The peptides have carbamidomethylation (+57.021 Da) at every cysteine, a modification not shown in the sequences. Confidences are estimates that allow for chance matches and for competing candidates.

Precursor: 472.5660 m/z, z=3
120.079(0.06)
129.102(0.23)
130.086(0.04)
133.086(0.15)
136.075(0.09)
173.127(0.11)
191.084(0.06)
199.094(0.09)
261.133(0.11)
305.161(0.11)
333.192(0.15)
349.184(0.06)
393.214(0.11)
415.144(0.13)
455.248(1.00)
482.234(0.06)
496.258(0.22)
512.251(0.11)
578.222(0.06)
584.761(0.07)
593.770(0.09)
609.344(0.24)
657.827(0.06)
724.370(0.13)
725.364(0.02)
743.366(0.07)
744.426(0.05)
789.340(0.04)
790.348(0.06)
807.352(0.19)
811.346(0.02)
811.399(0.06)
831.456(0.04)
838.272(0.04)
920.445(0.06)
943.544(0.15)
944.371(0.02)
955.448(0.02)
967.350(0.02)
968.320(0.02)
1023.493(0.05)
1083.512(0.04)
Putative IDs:
1. TKYPDSDIYWK [very strong, 99%]
Mods: none
Elemental formula: C67H94N14O20
Explained intensity: 44%
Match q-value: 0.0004
Protein's organism: Cicer arietinum
Precursor neutral mass: 1414.676 Da
Order not shown by the fragments: P4-D5, W10-K11
Marked peaks: 129.10 y1-H2O; 130.09 y1-NH3; 136.08 immonium Y; 333.19 y2; 393.21 b3; 496.26 y3; 512.25 y8 2+; 584.76 y9-H2O 2+; 593.77 y9 2+; 609.34 y4; 657.83 y10 2+; 724.37 y5; 789.34 b7-H2O; 807.35 b7; 811.40 y6; 920.45 b8; 1023.49 y8; 1083.51 b9

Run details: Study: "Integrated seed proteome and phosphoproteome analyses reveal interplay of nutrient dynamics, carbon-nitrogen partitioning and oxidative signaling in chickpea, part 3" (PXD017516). The sample under study is from Cicer arietinum. Digestion was done with trypsin. Mass spectrometer used: TripleTOF 6600.